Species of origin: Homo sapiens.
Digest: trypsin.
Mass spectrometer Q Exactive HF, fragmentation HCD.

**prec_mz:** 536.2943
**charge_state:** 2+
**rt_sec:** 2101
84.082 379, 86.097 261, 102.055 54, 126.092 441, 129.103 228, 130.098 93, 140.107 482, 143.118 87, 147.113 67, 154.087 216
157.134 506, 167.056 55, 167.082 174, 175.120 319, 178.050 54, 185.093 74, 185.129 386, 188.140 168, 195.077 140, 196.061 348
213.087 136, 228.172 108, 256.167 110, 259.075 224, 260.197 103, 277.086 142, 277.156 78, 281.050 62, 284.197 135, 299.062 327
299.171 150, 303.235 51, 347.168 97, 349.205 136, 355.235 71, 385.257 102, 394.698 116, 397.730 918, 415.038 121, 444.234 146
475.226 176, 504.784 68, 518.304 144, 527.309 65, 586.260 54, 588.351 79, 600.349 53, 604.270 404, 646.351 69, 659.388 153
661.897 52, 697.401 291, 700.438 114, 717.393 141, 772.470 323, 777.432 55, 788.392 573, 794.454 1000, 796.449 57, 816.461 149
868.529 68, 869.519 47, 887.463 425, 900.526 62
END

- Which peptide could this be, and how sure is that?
  ALVK(prop)EQGDR
Confidence: probable

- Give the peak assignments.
  788.39: y6, 157.13: a2, 887.46: y7, 604.27: y5, 185.13: b2, 175.12: y1, 86.10: Imm-L/I, 475.23: y4, 444.23: y7^2, 284.20: b3, 394.70: y6^2, 347.17: y3, 102.06: Imm-E, 586.26: y5-18